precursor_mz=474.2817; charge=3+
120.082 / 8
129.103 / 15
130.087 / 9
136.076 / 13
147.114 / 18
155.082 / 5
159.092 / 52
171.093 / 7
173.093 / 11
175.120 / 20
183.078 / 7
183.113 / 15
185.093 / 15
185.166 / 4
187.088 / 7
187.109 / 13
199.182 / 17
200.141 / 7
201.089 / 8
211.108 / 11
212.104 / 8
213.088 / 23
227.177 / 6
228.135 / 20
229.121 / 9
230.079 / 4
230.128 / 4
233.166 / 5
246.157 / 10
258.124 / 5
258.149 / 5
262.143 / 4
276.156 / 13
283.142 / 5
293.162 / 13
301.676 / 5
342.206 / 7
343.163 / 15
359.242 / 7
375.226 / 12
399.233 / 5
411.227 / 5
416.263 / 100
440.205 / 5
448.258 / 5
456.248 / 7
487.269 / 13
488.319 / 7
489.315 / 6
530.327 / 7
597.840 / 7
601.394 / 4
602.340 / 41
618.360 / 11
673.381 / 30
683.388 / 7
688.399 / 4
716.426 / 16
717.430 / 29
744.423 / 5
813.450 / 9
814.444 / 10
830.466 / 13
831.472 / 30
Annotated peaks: 147.114 (y1); 487.269 (y4); 683.388 (y6); 597.840 (y11^2); 227.177 (b2); 129.103 (y1-H2O); 130.087 (y1-NH3); 448.258 (y8-NH3^2); 199.182 (a2); 159.092 (imm. W)
Plausible peptides:
  LLPNATKPVPGWK [highly likely]
PTMs: none
Molecular formula: C68H109N17O16
Measured neutral mass: 1419.823 Da
Order not shown by the fragments: P3-K7, P8-V9, P10-W12

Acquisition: Proteins were proteolysed with trypsin. The experiment used HCD for fragmentation.